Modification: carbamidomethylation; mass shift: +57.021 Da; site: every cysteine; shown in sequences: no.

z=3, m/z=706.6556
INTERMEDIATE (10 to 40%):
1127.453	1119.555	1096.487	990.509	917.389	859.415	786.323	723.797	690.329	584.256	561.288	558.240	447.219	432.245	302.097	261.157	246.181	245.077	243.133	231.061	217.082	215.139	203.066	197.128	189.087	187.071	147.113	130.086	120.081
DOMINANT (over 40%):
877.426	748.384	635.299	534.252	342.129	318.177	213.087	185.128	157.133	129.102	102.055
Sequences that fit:
1. AIEDEGGNPDEIEITSEGNK as its M+1 isotope (high)
Mods: none
Formula: C86H137N23O39
Monoisotopic mass: 2115.9444 Da
Bonds covered: 13 of 19
Protein match: Scaffold attachment factor B1 (SAFB, Q15424)
Residues: 64-83
Taxon: Homo sapiens
Order taken from the database: A1-I2, E3-E5, G6-N8, P9-D10
Marked peaks:
m/z 157.133: a2
m/z 635.299: y6
m/z 102.055: imm E
m/z 877.426: y8
m/z 185.128: b2
m/z 213.087: internal PD
m/z 748.384: y7
m/z 342.129: internal PDE
m/z 129.102: y1-H2O
m/z 534.252: y5
m/z 318.177: y3
m/z 215.139: internal IT
m/z 217.082: internal SE
m/z 187.071: internal EG
m/z 243.133: internal IE
m/z 245.077: internal ED
m/z 197.128: internal IT-H2O
m/z 990.509: y9
m/z 147.113: y1
m/z 786.323: b8
m/z 447.219: y4
m/z 302.097: internal DEG
m/z 261.157: y2
m/z 1127.453: b11
m/z 859.415: y8-H2O
m/z 189.087: internal TS
m/z 130.086: y1-NH3
m/z 1119.555: y10
m/z 584.256: internal PDEIE
m/z 558.240: b5

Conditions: Sample organism: Homo sapiens. Sample conditions: material: T lymphocyte nuclei; extract: TiO2 phosphopeptide enrichment; silac mix: resting vs IL-2 stimulated 5 min. Protease: trypsin. Fragmentation by HCD.